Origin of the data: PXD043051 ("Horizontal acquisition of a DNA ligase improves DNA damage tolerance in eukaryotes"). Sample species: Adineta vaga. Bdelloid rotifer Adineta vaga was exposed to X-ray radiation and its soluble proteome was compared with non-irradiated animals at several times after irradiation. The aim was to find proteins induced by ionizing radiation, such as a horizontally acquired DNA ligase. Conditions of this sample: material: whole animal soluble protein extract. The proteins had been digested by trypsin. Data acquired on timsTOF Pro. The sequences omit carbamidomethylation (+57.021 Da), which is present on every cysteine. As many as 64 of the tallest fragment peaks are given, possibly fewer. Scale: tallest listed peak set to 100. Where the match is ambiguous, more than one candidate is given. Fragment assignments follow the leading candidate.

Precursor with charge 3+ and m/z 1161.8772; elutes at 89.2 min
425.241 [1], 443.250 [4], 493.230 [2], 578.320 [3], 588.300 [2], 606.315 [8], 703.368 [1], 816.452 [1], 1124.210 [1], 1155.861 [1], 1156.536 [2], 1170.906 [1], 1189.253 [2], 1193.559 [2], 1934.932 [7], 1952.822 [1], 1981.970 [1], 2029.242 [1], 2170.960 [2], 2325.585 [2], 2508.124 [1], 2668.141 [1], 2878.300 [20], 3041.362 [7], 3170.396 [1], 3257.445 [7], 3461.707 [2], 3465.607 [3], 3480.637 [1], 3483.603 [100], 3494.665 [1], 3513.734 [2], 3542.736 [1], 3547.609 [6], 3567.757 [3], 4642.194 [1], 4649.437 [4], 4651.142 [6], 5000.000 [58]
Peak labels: 3483.603 prec; 2878.300 y23; 606.315 b5; 3257.445 y26; 3041.362 y24; 443.250 b4; 578.320 a5; 1193.559 y9; 493.230 internal ISEY; 588.300 b5-H2O; 1952.822 y15; 2508.124 y20; 816.452 b7; 703.368 b6; 1981.970 b17-H2O; 425.241 b4-H2O; 1155.861 prec-H2O³⁺; 2668.141 y21; 3170.396 y25
Proposed sequence: LISEYPICNNITIYGTFMCPEYDIYHTR 90%
Modified residues: only the fixed ones | Chemical formula: C157H231N37O47S3 | Monoisotopic mass: 3482.5985 Da | Precursor mass error: +3.2 ppm | Matched intensity: 61% | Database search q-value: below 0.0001